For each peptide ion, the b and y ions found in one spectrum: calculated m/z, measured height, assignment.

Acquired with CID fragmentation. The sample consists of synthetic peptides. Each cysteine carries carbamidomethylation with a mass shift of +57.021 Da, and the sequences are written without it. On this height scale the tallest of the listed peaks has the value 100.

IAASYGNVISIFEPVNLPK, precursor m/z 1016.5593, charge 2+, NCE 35
357.2496	4	y3
471.2926	9	y4
506.2609	3	b5
528.8080	2	y9^2
563.2824	1	b6
570.3610	2	y5
572.3240	1	y10^2
628.8661	2	y11^2
667.4138	79	y6
677.3253	4	b7
678.4003	1	y12^2
763.9325	1	y14^2
776.3937	23	b8
796.4564	34	y7
845.4642	7	y15^2
888.9802	16	y16^2
889.4778	34	b9
924.4987	8	y17^2
943.5247	100	y8
960.0173	14	y18^2
976.5098	16	b10
1056.6088	26	y9
1089.5939	17	b11
1143.6409	98	y10
1236.6624	15	b12
1256.7249	83	y11
1355.7933	10	y12
1365.7048	29	b13
1469.8362	6	y13
1526.8577	16	y14
1561.8260	6	b15
1675.8690	5	b16
1689.9210	4	y15
1788.9530	17	b17

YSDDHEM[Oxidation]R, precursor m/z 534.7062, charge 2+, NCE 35
175.1190	26	y1
251.1026	13	b2
294.6316	4	y4^2
322.1544	39	y2
352.1451	9	y5^2
366.1296	9	b3
409.6585	48	y6^2
447.6504	9	b7^2
451.1969	13	y3
453.1745	57	y7^2
481.1565	100	b4
588.2559	39	y4
618.2155	17	b5
703.2828	13	y5
747.2580	43	b6
818.3098	35	y6
894.2934	22	b7
905.3418	13	y7

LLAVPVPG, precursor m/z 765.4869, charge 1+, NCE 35
227.1754	2	b2
298.2125	5	b3
369.2133	63	y4
397.2809	15	b4
468.2816	5	y5
494.3337	26	b5
539.3188	3	y6
593.4021	100	b6
690.4549	2	b7

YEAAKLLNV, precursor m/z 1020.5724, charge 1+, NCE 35
293.1132	2	b2
364.1503	7	b3
435.1874	10	b4
563.2824	14	b5
586.3923	11	y5
657.4294	9	y6
676.3665	54	b6
728.4665	19	y7
789.4505	100	b7
857.5091	2	y8
903.4935	79	b8

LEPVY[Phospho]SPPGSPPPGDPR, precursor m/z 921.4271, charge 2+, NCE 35
272.1717	21	y2
439.2551	3	b4
440.2196	15	y9^2
537.2723	1	y11^2
541.2729	2	y5
638.3256	8	y6
682.2848	14	b5
735.3784	99	y7
751.8374	14	y14^2
769.3168	30	b6
800.3638	100	y15^2
822.4105	5	y8
864.8851	9	y16^2
866.3696	6	b7
879.4319	3	y9
976.4847	8	y10
1020.4438	4	b9
1073.5375	54	y11
1107.4758	55	b10
1160.5695	26	y12
1204.5286	3	b11
1301.5813	2	b12
1403.5991	8	y13
1570.6825	45	b15
1599.7203	2	y15

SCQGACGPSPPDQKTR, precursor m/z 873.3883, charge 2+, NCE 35
276.1666	3	y2
404.2616	7	y3
504.1871	5	b5
532.3202	53	y4
541.7831	1	y10^2
621.7984	3	y11^2
647.3471	6	y5
657.3170	3	y12^2
664.2178	3	b6
685.8277	15	y13^2
721.2392	5	b7
735.8087	1	b14^2
744.3999	26	y6
749.8570	9	y14^2
829.8723	5	y15^2
841.4526	100	y7
905.3240	11	b9
928.4847	4	y8
1025.5375	25	y9
1082.5588	50	y10
1214.4565	24	b12
1242.5896	27	y11
1313.6267	3	y12
1342.5150	2	b13
1370.6481	11	y13
1470.6100	3	b14
1498.7067	3	y14
1571.6577	5	b15

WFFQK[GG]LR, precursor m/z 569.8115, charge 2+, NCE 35
175.1190	5	y1
288.2030	11	y2
334.1550	29	b2
403.2376	10	y5^2
476.7718	7	y6^2
481.2234	11	b3
482.7556	2	b6^2
530.3409	24	y3
609.2820	5	b4
658.3995	25	y4
805.4679	100	y5
851.4199	4	b5
952.5363	7	y6
964.5040	9	b6

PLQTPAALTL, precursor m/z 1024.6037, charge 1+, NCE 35
339.2027	13	b3
440.2504	18	b4
537.3031	12	b5
585.3607	86	y6
608.3402	11	b6
679.3774	33	b7
686.4083	23	y7
792.4614	100	b8
814.4669	9	y8
893.5091	61	b9
927.5510	1	y9

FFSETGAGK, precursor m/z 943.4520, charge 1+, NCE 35
275.1714	4	y3
295.1441	4	b2
332.1928	35	y4
382.1761	3	b3
433.2405	97	y5
511.2187	4	b4
562.2831	20	y6
612.2664	7	b5
649.3151	100	y7
669.2878	9	b6
740.3250	39	b7
796.3835	20	y8
797.3464	26	b8

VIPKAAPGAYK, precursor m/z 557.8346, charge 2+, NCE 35
213.1598	2	b2
403.2320	1	y8^2
451.7584	100	y9^2
508.3004	2	y10^2
535.2875	2	y5
606.3246	1	y6
677.3617	8	y7
805.4567	1	y8
902.5094	10	y9